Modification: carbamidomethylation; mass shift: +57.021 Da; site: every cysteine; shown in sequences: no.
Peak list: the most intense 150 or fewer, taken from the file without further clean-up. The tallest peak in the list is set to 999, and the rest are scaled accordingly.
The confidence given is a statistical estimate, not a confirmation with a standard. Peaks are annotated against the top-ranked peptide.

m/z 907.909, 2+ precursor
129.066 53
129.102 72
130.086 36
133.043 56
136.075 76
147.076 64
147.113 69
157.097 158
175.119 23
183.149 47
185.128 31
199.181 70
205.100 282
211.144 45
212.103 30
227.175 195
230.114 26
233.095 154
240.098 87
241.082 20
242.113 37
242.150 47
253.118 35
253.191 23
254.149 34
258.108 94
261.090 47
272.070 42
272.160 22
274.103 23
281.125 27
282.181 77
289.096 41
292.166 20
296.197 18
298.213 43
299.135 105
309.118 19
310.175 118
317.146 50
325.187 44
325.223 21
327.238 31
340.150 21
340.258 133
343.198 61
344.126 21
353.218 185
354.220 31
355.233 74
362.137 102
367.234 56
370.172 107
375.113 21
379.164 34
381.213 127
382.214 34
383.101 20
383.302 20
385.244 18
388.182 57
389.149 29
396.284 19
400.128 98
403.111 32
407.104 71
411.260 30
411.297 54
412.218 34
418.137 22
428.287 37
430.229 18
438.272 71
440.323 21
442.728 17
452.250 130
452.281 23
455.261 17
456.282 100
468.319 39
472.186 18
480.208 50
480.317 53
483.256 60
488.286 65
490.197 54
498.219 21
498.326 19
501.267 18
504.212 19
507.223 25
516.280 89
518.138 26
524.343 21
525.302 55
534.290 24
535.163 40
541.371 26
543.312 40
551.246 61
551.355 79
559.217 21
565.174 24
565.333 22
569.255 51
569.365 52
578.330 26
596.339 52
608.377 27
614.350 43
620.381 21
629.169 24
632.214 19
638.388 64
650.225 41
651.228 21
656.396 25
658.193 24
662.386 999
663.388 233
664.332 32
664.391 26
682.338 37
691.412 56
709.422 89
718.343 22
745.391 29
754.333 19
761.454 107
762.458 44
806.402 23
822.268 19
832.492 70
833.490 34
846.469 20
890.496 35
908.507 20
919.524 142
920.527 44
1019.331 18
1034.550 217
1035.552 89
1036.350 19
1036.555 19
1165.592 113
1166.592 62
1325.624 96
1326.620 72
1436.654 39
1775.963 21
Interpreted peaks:
m/z 129.102: y1-H2O
m/z 130.086: y1-NH3
m/z 133.043: C(cam) immonium
m/z 136.075: Y immonium
m/z 147.113: y1
m/z 183.149: PL-CO internal
m/z 185.128: LA internal
m/z 205.100: a2
m/z 211.144: PL internal
m/z 230.114: EQ-CO internal
m/z 233.095: b2
m/z 240.098: EQ-H2O internal
m/z 258.108: EQ internal
m/z 261.090: ME internal
m/z 274.103: DSA internal
m/z 282.181: PLA internal
m/z 289.096: QC internal
m/z 292.166: y2-H2O
m/z 310.175: y2
m/z 344.126: b3-H2O
m/z 353.218: PLAA internal
m/z 354.220: PLAA internal 13C
m/z 362.137: b3
m/z 381.213: y3
m/z 382.214: y3 13C
m/z 389.149: MEQ internal
m/z 400.128: EQC-H2O internal
m/z 407.104: CMD internal
m/z 418.137: EQC internal
m/z 452.250: y4
m/z 472.186: b4-H2O
m/z 490.197: b4
m/z 516.280: PLAAY internal
m/z 535.163: QCMD internal
m/z 565.333: y5
m/z 632.214: b5-H2O
m/z 650.225: b5
m/z 651.228: b5 13C
m/z 662.386: y6
m/z 663.388: y6 13C
m/z 664.391: y6 13C2
m/z 718.343: y13-H2O^2
m/z 761.454: y7
m/z 762.458: y7 13C
m/z 832.492: y8
m/z 833.490: y8 13C
m/z 919.524: y9
m/z 920.527: y9 13C
m/z 1034.550: y10
m/z 1035.552: y10 13C
m/z 1036.350: b9-H2O
m/z 1036.555: y10 13C2
m/z 1165.592: y11
m/z 1166.592: y11 13C
m/z 1325.624: y12
m/z 1326.620: y12 13C
m/z 1436.654: y13-NH3
What it could be:
* TMEQCMDSAVPLAAYK, very strong, 99%
Mods: only the fixed ones
Molecular formula: C76H123N19O26S3
Cleavages seen: 14 of 15
Measured neutral mass: 1813.803 Da

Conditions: The sample was sourced from Dicentrarchus labrax. The sample: material: liver; time: 85 days of feeding. Proteolysis: trypsin. Instrument for these spectra: Q Exactive.